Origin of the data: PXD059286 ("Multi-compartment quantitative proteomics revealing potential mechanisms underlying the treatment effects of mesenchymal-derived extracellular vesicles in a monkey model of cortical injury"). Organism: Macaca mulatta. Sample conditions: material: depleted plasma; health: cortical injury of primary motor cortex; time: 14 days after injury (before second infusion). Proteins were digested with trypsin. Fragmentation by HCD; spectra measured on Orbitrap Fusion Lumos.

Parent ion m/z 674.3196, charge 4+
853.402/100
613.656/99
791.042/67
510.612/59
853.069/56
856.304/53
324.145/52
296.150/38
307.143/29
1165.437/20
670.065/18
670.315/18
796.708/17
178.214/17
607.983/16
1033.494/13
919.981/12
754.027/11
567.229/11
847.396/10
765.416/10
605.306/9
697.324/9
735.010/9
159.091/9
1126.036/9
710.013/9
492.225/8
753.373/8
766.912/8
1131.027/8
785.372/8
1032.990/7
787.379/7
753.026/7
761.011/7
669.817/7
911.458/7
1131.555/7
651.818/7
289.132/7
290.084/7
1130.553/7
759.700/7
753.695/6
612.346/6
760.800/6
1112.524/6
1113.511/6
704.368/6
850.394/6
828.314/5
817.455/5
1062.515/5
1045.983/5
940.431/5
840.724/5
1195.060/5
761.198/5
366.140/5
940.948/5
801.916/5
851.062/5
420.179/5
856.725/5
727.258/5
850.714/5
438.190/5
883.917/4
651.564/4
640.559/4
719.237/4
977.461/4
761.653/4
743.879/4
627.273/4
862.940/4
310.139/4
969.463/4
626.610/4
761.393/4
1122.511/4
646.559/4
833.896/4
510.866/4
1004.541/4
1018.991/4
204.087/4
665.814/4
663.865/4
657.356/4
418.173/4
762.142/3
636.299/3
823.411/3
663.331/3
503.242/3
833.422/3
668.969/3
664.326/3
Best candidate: HWNEC[+57.0215]EPPDSRRPSEIVIGQC[+57.0215]K
Match confidence: secure, 99%
Formula: C113H176N36O37S2
Theoretical neutral mass: 2693.2439 Da
Precursor mass error: +2.0 ppm
Backbone bonds with an ion: 13 of 21
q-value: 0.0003
Observed mass: 2693.249 Da
Order not fixed by the main ion series: P7-D9, S10-E15, C21-K22
Labelled peaks:
m/z 307.143: y2
m/z 492.225: y4
m/z 605.306: y5
m/z 704.368: y6
m/z 817.455: y7
m/z 765.416: y13++
m/z 510.612: y13+++
m/z 919.981: y16++
m/z 613.656: y16+++
m/z 710.013: y18+++
m/z 753.026: y19+++
m/z 791.042: y20+++
m/z 853.069: y21+++
m/z 324.145: b2
m/z 438.190: b3
m/z 567.229: b4
m/z 727.258: b5
m/z 856.304: b6
m/z 1165.437: b9
m/z 626.610: b15+++
m/z 697.324: b17+++
m/z 735.010: b18+++
m/z 754.027: b19+++
m/z 796.708: b20+++
m/z 289.132: y2-H2O
m/z 418.173: y3-NH3
m/z 862.940: y15-NH3++
m/z 911.458: y16-NH3++
m/z 420.179: b3-H2O
m/z 296.150: a2
m/z 828.314: a6
m/z 669.817: prec-H2O++++
m/z 670.065: prec-NH3++++
m/z 310.139: int(PPD)
m/z 159.091: imm. W
m/z 670.315: prec-NH3++++ 13C
m/z 853.402: y21+++ 13C